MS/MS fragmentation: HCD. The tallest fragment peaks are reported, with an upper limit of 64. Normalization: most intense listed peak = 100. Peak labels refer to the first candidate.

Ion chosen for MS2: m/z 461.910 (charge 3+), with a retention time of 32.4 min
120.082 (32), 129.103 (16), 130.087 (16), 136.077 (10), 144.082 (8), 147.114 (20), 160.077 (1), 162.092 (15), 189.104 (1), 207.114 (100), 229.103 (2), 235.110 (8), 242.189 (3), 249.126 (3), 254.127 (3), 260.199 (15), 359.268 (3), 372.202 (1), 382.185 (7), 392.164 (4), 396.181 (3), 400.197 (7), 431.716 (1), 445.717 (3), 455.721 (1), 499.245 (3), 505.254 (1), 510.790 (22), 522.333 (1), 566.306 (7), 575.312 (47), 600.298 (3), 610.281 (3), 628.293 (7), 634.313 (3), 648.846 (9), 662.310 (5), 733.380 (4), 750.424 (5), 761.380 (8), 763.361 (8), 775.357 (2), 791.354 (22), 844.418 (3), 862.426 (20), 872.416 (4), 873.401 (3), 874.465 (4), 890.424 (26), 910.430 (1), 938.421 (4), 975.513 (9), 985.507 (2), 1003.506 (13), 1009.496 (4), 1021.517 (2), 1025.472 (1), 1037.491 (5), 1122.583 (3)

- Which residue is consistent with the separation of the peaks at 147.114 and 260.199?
  The gap comes to 113.085. The residue that fits is leucine or isoleucine (L/I), residue mass 113.084.

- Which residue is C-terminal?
  It is lysine (K).

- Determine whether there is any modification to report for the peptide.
  No, none to report.

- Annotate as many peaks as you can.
  y1 = 147.114, y2 = 260.199, y3 = 359.268, y4 = 522.333, y6 = 750.424, y8++ = 510.790, y9++ = 575.312, y10++ = 648.846, b2 = 235.110, y1-H2O = 129.103, y1-NH3 = 130.087, y2-H2O = 242.189, y9-H2O++ = 566.306, a2 = 207.114, int(PM) = 229.103, int(ENR-H2O) = 382.185, int(PMY) = 392.164, int(ENR) = 400.197, int(NRPM) = 499.245, immonium F = 120.082, immonium Y = 136.077

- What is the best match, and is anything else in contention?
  {"SFENRPMYVLK": "99%"}

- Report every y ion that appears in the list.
  y1, y2, y3, y4, y6, y8, y9 and y10.